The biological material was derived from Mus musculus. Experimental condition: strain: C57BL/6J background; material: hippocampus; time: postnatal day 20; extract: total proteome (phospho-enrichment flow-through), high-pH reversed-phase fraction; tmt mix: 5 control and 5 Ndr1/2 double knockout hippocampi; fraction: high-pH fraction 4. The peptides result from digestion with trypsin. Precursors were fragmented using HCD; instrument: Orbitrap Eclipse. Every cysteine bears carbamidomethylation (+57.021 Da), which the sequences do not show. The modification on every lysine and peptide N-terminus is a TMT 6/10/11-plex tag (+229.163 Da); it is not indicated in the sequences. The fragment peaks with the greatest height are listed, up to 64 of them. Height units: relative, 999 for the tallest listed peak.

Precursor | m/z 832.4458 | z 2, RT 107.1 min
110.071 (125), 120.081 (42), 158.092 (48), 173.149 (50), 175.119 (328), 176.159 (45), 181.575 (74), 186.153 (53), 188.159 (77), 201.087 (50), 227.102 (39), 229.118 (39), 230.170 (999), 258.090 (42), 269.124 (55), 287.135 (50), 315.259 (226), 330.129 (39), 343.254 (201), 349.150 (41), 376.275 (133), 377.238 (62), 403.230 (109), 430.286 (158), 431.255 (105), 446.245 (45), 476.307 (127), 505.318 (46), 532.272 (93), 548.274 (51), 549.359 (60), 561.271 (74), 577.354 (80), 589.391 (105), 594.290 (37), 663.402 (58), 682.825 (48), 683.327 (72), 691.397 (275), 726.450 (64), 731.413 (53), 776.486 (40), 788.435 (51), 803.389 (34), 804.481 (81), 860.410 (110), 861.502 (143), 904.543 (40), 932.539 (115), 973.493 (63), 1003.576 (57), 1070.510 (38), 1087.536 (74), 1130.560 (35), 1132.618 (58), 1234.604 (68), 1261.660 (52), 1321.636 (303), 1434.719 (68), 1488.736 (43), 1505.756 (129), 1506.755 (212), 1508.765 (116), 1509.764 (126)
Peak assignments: whole tag (230.17) | y1 (175.12) | y12 (1321.64) | b4 (691.40) | a1 (315.26) | b1 (343.25) | b2 (430.29) | b6 (861.50) | b7 (932.54) | y8 (860.41) | y3 (403.23) | y4 (532.27) | b5 (804.48) | b3 (577.35) | y10 (1087.54) | y11 (1234.60) | y9 (973.49) | a3 (549.36) | a4 (663.40) | b9 (1132.62) | b8 (1003.58) | b10 (1261.66) | internal AE (201.09) | y2-17 (287.14) | y1-17 (158.09) | imm(F) (120.08) | internal SFN (349.15) | a5 (776.49) | a7 (904.54) | internal AEE (330.13) | internal EV (229.12) | y10-17 (1070.51) | y7 (803.39)
Ranked matches: {"ISFNLGAAEEVER": "high"}
Error: -0.6 ppm
Cleavages seen: 11 of 12
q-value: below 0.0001
Protein's organism: Mus musculus
Order taken from the database: V11-E12